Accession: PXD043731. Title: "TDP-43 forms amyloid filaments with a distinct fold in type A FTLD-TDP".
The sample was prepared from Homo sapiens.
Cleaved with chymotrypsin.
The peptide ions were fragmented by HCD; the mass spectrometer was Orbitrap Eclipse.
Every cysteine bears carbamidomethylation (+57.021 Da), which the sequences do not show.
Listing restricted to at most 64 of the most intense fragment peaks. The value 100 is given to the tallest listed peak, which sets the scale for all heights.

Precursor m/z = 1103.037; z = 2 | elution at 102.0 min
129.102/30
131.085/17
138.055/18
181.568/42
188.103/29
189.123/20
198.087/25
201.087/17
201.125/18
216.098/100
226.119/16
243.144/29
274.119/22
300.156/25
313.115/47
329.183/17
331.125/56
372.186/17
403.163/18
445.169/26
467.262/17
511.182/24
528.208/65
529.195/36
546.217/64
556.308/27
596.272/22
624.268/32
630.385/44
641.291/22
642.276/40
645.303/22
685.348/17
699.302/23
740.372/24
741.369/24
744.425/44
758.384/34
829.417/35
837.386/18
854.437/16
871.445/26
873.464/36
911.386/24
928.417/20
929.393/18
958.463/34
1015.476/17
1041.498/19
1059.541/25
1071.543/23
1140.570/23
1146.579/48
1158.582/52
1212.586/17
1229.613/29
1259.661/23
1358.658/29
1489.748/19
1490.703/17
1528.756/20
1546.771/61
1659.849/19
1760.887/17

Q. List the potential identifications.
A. NTDNTLGTEISWENKLAEGL
Probability: 99%

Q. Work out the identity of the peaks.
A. 188.10 a2; 189.12 y2; 198.09 b2-H2O; 201.09 int(AE); 201.13 int(IS); 216.10 b2; 243.14 int(NK); 274.12 int(SW); 300.16 y3-H2O; 313.12 b3-H2O; 329.18 int(NTL); 331.13 b3; 372.19 int(ENK); 403.16 int(SWE); 445.17 b4; 528.21 b5-H2O; 529.20 b5-NH3; 546.22 b5; 630.39 y6; 641.29 b6-H2O; 642.28 b6-NH3; 699.30 b7-NH3; 744.43 y7; 873.46 y8; 928.42 b9-H2O; 929.39 b9-NH3; 1041.50 b10-H2O; 1059.54 y9; 1146.58 y10; 1259.66 y11; 1489.75 y13; 1528.76 y14-H2O; 1546.77 y14; 1659.85 y15; 1760.89 y16

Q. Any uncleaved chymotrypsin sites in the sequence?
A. The peptide has 3, after L6, W12 and L16.

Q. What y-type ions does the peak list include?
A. y2, y6, y7, y8, y9, y10, y11, y13, y14, y15 and y16.

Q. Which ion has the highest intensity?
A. m/z 216.098 = b2; the first 2 residues (NT), charge 1+.

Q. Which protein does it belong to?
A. Non-selective voltage-gated ion channel VDAC3 (VDAC3, Q9Y277), residues 76 to 95.